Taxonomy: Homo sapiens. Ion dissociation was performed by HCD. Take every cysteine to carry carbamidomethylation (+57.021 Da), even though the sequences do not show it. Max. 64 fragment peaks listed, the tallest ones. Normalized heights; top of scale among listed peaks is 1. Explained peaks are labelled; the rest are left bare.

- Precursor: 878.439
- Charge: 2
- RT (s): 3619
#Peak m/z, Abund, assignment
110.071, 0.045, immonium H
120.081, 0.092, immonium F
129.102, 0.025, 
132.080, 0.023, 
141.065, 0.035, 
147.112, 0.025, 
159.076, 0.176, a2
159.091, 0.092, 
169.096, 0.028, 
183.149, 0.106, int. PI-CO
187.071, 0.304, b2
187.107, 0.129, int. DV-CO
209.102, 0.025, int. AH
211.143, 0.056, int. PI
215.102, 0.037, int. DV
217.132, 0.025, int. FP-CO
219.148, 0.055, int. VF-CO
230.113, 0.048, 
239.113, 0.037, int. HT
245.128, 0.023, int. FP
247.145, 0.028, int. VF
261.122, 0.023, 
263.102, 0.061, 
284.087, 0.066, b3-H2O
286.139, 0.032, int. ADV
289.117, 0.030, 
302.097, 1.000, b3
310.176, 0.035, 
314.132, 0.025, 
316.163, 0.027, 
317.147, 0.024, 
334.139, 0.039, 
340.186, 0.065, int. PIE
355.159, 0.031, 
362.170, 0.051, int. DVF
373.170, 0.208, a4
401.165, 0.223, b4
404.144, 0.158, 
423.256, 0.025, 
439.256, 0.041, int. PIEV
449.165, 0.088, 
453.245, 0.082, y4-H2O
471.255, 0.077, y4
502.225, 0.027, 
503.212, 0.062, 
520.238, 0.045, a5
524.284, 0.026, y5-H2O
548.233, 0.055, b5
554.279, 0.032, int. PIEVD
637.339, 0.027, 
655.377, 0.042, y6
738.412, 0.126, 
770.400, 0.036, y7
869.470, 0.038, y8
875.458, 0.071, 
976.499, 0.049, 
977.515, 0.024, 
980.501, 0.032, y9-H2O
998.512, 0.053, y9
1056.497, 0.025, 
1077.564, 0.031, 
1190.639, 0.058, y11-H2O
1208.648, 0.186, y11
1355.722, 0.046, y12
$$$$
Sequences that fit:
- DADVFPIEVDLAHTTL (prob. 0.99)
Modified residues: none
Elemental formula: C79H122N18O27
Theoretical neutral mass: 1754.8727 Da
Share of listed intensity explained: 74%
Bonds covered: 9 of 15
From protein: PRKCA-binding protein (PICK1, Q9NRD5)
Residues: 354-369
Organism: Homo sapiens
Measured neutral mass: 1754.863 Da
Stretches of unproven order: D1-A2, P6-I7, L11-A12, H13-L16